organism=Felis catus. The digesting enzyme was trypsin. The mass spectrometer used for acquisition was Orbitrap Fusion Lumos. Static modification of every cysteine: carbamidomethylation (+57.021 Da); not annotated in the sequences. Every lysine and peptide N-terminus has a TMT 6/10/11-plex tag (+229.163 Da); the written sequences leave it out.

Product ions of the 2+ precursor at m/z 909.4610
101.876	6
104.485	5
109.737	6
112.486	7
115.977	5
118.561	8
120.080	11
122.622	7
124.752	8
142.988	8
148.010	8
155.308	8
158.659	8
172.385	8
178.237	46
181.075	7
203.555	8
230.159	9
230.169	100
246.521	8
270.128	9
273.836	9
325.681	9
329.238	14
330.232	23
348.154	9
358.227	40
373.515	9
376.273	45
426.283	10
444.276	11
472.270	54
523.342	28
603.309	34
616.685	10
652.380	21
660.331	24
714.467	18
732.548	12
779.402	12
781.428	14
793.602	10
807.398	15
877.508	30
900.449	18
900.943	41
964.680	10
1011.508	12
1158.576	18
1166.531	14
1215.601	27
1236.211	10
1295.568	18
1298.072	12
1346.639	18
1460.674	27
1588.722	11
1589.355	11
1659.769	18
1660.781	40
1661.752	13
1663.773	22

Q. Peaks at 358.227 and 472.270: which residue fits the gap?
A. Taking the difference yields 114.043, in agreement with asparagine (N), residue mass 114.043.

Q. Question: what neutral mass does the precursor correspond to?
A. The neutral mass is 1816.907 Da, from (m/z − 1.00728) × 2.

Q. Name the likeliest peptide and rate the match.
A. QNMGFTEEEFK (0.99)

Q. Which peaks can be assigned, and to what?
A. Imm-F at 120.080 | tag ion at 230.169 | a1 at 330.232 | b1 at 358.227 | y1 at 376.273 | a2 at 444.276 | b2 at 472.270 | y2 at 523.342 | b3 at 603.309 | y3 at 652.380 | b4 at 660.331 | a5 at 779.402 | y4 at 781.428 | b5 at 807.398 | precursor-H2O++ at 900.449 | precursor-NH3++ at 900.943 | y6 at 1011.508 | y7 at 1158.576 | b8 at 1166.531 | y8 at 1215.601 | b9 at 1295.568 | y9 at 1346.639 | y10 at 1460.674